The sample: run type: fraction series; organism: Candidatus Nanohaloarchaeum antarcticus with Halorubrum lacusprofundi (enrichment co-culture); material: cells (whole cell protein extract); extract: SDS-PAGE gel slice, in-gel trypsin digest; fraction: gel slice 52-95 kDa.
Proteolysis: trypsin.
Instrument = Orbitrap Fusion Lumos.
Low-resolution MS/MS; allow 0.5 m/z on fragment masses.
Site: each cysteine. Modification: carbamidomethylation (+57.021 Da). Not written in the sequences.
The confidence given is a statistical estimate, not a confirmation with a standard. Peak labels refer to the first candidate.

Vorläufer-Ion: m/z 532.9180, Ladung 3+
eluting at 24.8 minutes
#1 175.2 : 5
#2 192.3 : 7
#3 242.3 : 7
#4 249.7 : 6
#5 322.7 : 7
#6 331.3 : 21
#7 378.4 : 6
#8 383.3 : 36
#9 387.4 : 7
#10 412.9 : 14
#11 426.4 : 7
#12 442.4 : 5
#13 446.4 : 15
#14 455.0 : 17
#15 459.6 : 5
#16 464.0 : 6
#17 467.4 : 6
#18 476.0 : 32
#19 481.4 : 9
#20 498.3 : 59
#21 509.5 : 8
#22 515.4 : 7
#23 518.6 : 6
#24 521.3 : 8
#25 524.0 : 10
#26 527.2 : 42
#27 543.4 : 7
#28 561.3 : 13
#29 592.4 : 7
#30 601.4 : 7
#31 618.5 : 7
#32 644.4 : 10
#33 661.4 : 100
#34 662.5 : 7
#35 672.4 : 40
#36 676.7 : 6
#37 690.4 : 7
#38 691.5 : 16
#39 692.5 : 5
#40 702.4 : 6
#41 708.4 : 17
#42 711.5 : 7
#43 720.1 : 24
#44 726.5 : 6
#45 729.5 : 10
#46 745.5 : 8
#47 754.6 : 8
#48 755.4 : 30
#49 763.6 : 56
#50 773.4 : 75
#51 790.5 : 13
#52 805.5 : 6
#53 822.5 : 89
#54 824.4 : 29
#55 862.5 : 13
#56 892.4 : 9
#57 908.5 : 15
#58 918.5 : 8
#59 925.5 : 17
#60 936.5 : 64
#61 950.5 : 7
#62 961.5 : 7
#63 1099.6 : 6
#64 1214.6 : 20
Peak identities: y(1) +R = 175.2, y(3) +HA = 383.3, y(3)(2+) = 192.3, y(4) +D = 498.3, y(4)(2+) = 249.7, y(5) +Y = 661.4, y(5)(2+) = 331.3, y(6) +Y = 824.4, y(6)(2+) = 412.9, y(7) +T = 925.5, y(11)(2+) = 720.1, y(12)(2+) +S = 763.6, y(12)(3+) = 509.5, b(5) = 543.4, b(6) +E = 672.4, b(7) +T = 773.4, b(7)(2+) = 387.4, b(8) +Y = 936.5, b(9) +Y = 1099.6, b(10) +D = 1214.6, y(5)-NH3 = 644.4, y(12)-H2O(2+) = 754.6, b(7)-H2O = 755.4, b(7)-H2O(2+) = 378.4, b(8)-H2O = 918.5, a(5) = 515.4, a(7) = 745.5, a(8) or y(7)-NH3 = 908.5, precursor-H2O(3+) = 527.2
Matches: {"ASDRLETYYDHAR": "almost certain, 99%"}
Modified residues: none
Elemental formula: C68H101N21O24
Theoretical neutral mass: 1595.7328 Da
Error: -0.4 ppm
Backbone bonds with an ion: 9 of 12
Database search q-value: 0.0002
Order not fixed by the main ion series: D3-L5, H11-A12